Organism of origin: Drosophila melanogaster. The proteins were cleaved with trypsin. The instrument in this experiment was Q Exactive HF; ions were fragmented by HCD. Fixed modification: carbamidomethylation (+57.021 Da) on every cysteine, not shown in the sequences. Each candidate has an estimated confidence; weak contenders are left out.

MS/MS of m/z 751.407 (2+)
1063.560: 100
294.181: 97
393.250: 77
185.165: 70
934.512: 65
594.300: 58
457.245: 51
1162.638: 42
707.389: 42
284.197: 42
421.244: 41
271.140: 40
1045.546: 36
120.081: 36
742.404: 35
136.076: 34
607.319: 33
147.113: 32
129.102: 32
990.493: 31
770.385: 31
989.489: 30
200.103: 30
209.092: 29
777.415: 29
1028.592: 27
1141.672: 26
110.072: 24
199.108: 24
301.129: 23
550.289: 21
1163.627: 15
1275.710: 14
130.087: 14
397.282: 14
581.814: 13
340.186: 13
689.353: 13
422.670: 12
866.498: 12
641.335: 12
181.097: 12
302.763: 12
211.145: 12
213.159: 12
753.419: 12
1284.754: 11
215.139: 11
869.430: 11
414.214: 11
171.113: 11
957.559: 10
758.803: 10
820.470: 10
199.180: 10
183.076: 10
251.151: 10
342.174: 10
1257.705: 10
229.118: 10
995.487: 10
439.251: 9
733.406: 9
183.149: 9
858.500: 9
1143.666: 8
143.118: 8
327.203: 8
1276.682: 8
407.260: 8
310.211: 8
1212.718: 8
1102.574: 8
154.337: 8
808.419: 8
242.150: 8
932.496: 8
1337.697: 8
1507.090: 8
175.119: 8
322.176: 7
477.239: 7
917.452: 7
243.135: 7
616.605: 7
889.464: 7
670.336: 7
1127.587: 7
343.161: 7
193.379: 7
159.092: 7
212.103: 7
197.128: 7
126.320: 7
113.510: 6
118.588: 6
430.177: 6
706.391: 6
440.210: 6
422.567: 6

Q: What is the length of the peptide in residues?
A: A total of 12 residues.

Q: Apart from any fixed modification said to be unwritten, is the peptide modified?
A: No reportable modification.

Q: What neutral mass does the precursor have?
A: The calculation (m/z − 1.00728) × 2 returns 1500.799 Da.

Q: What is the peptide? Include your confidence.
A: EPLVENILHYFK
Probability correct: 0.99

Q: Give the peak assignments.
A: imm. H at 110.072, imm. F at 120.081, y1-18 at 129.102, y1-17 at 130.087, imm. Y at 136.076, y1 at 147.113, PL-28 internal at 183.149, LV-28 internal at 185.165, a2 at 199.108, b2-18 at 209.092, PL internal at 211.145, LV internal at 213.159, VE internal at 229.118, LH internal at 251.151, y2 at 294.181, HY internal at 301.129, PLV internal at 310.211, b3-18 at 322.176, b3 at 340.186, VEN internal at 343.161, LHY internal at 414.214, b4-18 at 421.244, b4 at 439.251, y3 at 457.245, b5-18 at 550.289, y9^2 at 581.814, y4 at 594.300, y5 at 707.389, precursor-18^2 at 742.404, b7-18 at 777.415, y6 at 820.470, y7 at 934.512, y8-18 at 1045.546, y8 at 1063.560, y9 at 1162.638, y10-18 at 1257.705, y10 at 1275.710, b11-18 at 1337.697